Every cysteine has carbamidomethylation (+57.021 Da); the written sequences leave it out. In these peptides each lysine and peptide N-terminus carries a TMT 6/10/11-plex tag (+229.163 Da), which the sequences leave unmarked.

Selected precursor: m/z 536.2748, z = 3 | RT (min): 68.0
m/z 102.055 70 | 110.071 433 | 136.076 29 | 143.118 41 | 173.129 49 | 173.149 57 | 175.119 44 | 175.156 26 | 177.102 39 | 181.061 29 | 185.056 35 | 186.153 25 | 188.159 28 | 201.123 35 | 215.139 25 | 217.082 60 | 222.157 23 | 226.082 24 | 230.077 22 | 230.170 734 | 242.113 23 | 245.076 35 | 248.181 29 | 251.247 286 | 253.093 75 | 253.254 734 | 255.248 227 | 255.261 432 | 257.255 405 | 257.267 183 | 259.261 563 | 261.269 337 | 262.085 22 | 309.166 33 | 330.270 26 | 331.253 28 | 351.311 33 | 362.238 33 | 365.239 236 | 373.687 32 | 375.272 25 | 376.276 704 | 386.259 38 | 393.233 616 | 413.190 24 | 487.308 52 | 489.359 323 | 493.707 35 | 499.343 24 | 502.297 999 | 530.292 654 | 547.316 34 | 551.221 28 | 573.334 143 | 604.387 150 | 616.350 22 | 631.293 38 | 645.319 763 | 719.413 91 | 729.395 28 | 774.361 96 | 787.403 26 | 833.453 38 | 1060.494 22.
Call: YHDENDDLK [0.99]
Chemical formula: C64[13C]8H109N15[15N]2O24 | Calculated monoisotopic mass: 1605.8040 Da | Share of listed intensity explained: 59% | Bond coverage: 8 of 8 | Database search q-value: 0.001 | Protein match: Nucleoprotein TPR (MGAL_10B042944, A0A8B6CXG1) | Observed mass: 1605.803 Da
Interpreted peaks:
376.28	y1+
489.36	y2+
604.39	y3+
719.41	y4+
833.45	y5+
393.23	b1+
530.29	b2+
645.32	b3+
774.36	b4+
1060.49	y7-NH3+
493.71	b6-NH3++
551.22	b7-NH3++
365.24	a1+
502.30	a2+
217.08	DE-CO internal
230.08	ND internal
245.08	DE internal
253.09	HD internal
102.06	imm E
110.07	imm H
136.08	imm Y
230.17	cleaved tag

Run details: Species sampled: Mytilus galloprovincialis. Proteolysis was carried out with trypsin. For these measurements the instrument was LTQ Orbitrap Elite.